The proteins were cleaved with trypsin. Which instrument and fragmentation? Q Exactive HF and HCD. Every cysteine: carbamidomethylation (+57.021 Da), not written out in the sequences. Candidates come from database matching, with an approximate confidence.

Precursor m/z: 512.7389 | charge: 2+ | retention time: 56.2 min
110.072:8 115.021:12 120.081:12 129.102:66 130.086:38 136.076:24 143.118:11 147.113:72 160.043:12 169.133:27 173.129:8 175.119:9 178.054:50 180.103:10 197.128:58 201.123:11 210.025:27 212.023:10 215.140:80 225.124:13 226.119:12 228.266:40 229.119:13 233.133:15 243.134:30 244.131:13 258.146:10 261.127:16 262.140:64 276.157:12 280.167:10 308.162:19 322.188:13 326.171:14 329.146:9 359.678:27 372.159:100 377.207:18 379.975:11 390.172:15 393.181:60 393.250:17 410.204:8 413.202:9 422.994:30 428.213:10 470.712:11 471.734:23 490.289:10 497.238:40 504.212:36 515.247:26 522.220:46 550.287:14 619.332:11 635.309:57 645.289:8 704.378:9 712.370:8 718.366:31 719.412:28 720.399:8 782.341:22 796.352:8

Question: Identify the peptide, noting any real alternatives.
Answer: ELM(ox)IEMDK, 99%

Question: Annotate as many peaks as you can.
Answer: [(147.11, "y1"), (262.14, "y2"), (393.18, "y3"), (522.22, "y4"), (635.31, "y5"), (782.34, "y6"), (243.13, "b2"), (390.17, "b3"), (129.10, "y1-H2O"), (130.09, "y1-NH3"), (244.13, "y2-H2O"), (504.21, "y4-H2O"), (225.12, "b2-H2O"), (326.17, "b3-CH4SO"), (372.16, "b3-H2O"), (215.14, "a2"), (233.13, "internal LM(ox)-CO"), (261.13, "internal LM(ox)")]